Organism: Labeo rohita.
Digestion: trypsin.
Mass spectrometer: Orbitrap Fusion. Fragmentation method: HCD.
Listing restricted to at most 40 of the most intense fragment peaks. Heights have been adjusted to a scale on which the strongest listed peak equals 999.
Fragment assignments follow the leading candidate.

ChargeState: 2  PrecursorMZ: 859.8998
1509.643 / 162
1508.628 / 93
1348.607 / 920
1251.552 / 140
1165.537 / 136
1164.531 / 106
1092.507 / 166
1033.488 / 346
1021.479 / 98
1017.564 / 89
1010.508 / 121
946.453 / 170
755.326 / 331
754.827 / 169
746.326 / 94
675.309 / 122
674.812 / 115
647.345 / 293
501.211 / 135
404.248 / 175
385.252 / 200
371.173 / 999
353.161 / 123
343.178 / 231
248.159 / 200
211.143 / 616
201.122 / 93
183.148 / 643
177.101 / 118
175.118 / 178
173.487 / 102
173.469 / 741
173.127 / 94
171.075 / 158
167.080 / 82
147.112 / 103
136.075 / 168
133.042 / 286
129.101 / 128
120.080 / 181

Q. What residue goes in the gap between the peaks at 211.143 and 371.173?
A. Measured gap 160.030 versus residue mass 160.031: a match to cysteine (C) with carbamidomethylation.

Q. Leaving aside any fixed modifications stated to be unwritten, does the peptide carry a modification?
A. Yes. Modification entry: carbamidomethylation on C3.

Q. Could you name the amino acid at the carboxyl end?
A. Lysine, symbol K.

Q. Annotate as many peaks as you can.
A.
| m/z | ion |
|---|---|
| 147.112 | y1 +K |
| 248.159 | y2 +T |
| 404.248 | y4 +GV |
| 647.345 | y6 +GW |
| 946.453 | y9 +SPD |
| 1033.488 | y10 +S |
| 1164.531 | y11 +M |
| 1251.552 | y12 +S |
| 1348.607 | y13 +P |
| 674.812 | y13++ |
| 1508.628 | y14 +C[Carbamidomethyl] |
| 754.827 | y14++ |
| 211.143 | b2 +PL |
| 371.173 | b3 +C[Carbamidomethyl] |
| 129.101 | y1-H2O |
| 353.161 | b3-H2O |
| 755.326 | b7-H2O |
| 183.148 | a2 |
| 343.178 | a3 |
| 173.127 | int VT-CO |
| 201.122 | int VT |
| 133.042 | immonium C(cam) |
| 675.309 | y13++ 13C |
| 1165.537 | y11 13C |
| 1509.643 | y14 13C |

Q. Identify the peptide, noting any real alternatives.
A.
1) PLC[Carbamidomethyl]PSMSSPDGWGVTK, 99%